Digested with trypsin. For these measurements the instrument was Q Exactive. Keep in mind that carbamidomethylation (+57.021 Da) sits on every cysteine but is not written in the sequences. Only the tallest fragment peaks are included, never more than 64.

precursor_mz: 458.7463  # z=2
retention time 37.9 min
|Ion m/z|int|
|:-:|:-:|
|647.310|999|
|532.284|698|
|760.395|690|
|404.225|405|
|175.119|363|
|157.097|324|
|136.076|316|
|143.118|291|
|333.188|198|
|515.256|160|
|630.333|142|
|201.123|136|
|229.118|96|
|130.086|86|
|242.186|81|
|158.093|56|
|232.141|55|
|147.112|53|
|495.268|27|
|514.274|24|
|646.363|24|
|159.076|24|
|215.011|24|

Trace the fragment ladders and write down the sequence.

Since the precursor at m/z 458.7463 has charge 2+, its neutral mass is 915.478 Da.

y series from the C-terminal end, starting value H2O + H+ (19.018):
y1 175.119: +156.101 = R
y2 232.141: +57.022 = G
y3 333.188: +101.047 = T
y4 404.225: +71.037 = A
y5 532.284: +128.059 = Q
y6 647.310: +115.026 = D
y7 760.395: +113.085 = L/I
Remainder from the last y ion to MH+: 156.09 = maybe R, or G + V; order not shown

Combined: <156.09>LDQATGR. These steps give only the mass of each gap. Mass does not tell L from I, so L stands for either.

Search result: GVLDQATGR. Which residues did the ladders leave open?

156.09: GV, 156.090 by calculation
The peptide's calculated mass is 915.477 Da.

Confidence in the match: 0.99
Identified fragments: 157.097 -> b2+; 158.093 -> y1-NH3+; 159.076 -> internal TG; 175.119 -> y1+; 201.123 -> internal LD-CO; 229.118 -> internal LD; 232.141 -> y2+; 242.186 -> a3+; 333.188 -> y3+; 404.225 -> y4+; 514.274 -> y5-H2O+; 515.256 -> y5-NH3+; 532.284 -> y5+; 647.310 -> y6+; 760.395 -> y7+